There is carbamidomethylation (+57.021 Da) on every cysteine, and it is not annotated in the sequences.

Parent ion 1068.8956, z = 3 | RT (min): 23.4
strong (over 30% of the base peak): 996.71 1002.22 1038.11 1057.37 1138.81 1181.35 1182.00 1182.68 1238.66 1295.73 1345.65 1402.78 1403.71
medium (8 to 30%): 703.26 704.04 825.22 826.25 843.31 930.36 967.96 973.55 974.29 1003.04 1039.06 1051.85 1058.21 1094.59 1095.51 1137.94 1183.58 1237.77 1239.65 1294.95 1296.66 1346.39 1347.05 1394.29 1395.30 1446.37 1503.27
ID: SLSLNTNISSLQTQQALSASKDALQTSLER (confidence 90%)
Modified residues: none
Intensity explained: 31%
Bond coverage: 8 of 29
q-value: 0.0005
Observed mass: 3203.665 Da
Peak annotations:
mz,ion
843.31,b8
930.36,b9
974.29,y18++
1002.22,y28+++
1038.11,y19++
1094.59,y20++
1137.94,y21++
1182.00,y22++
1345.65,y25++
1402.78,y26++
1503.27,y28++

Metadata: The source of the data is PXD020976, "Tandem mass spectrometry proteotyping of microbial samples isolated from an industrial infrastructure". Peptides were generated by digestion with trypsin. Instrument used: LTQ Orbitrap. The fragment scans are low resolution (about ±0.5 m/z).